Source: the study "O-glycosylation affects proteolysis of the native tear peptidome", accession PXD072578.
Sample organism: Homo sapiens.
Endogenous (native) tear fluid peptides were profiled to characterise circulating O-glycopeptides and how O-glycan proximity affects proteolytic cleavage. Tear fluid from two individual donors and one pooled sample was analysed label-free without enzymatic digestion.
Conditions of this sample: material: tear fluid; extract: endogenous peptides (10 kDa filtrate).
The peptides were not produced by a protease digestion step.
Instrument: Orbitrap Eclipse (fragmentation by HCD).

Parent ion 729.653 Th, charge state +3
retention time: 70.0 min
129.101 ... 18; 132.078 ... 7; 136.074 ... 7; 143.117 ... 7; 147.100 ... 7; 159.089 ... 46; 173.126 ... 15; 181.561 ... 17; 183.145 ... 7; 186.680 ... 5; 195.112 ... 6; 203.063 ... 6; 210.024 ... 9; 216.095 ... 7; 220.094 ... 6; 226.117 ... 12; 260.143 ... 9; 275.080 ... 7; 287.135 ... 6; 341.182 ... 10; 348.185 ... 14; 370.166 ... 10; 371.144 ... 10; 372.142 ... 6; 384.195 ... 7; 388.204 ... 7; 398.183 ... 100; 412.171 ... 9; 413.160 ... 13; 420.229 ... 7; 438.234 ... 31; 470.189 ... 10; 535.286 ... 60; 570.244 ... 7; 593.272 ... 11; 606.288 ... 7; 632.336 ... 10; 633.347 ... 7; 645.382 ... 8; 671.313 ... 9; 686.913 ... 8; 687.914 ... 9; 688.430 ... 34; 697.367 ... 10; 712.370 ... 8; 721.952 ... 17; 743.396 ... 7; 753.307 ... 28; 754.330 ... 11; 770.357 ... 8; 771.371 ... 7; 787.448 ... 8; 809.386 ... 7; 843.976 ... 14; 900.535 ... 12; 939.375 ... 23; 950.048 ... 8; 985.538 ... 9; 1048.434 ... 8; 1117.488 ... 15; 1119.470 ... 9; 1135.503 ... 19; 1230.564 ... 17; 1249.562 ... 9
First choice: GLMMHTVYDSIWC(cam)NMKSN
How sure: 99%
Modifications: carbamidomethylation on C13
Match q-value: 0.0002
Protein match: Mammaglobin-B (SCGB2A1, O75556)
Residues: 78-95
Measured neutral mass: 2185.937 Da
What each peak is: 220.09 -> y2, 348.19 -> y3, 593.27 -> y5, 753.31 -> y6, 939.38 -> y7, 470.19 -> y7(2+), 570.24 -> b5, 671.31 -> b6, 770.36 -> b7, 1135.50 -> b10, 203.06 -> y2-17, 1117.49 -> b10-18, 1230.56 -> b11-18, 143.12 -> a2, 136.07 -> imm. Y, 159.09 -> imm. W